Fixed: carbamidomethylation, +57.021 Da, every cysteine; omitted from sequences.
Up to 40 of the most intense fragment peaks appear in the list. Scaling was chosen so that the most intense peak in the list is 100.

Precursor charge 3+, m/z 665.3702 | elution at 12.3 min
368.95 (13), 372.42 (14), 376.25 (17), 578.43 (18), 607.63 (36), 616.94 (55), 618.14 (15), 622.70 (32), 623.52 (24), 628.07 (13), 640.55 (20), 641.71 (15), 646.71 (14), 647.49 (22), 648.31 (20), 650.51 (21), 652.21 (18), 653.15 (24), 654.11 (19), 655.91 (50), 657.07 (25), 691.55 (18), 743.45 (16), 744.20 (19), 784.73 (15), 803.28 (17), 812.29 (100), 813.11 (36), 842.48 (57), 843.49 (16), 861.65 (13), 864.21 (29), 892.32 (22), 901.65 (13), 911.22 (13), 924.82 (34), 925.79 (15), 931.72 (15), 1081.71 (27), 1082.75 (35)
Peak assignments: 372.42 (y3); 368.95 (y6++); 864.21 (y15++); 578.43 (b5); 691.55 (b6); 901.65 (b8); 743.45 (b13++); 812.29 (b14++); 924.82 (b16++); 616.94 (b16+++)
Peptide call: (-17.03)-QRPNVIPIIEDARHPQK
Chance of being right: 0.95
Lower-ranked matches: n/a
Modified residues: cyclisation to pyroglutamate on the N-terminus; Molecular formula: C88H144N28O25; Calculated monoisotopic mass: 1993.0857 Da; Mass error: +1.5 ppm; Intensity explained: 31%; Bond coverage: 8 of 16; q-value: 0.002; Protein match: rRNA 2'-O-methyltransferase fibrillarin (CHLRE_02g077300v5, A8IA86); Position in protein: 200-216; Taxon: Chlamydomonas reinhardtii; Residues whose order the peaks leave open: Q1-R2, P3-V5, P7-I8, I9-D11, A12-R13, P15-Q16

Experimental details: Species of origin: Chlamydomonas reinhardtii. Recorded for this sample: material: cells; extract: anti-FLAG co-immunoprecipitate, gel band, in-gel trypsin digest. The protease here was trypsin. Setup: LTQ Orbitrap, CID. Expect fragment mass errors of up to 0.5 m/z.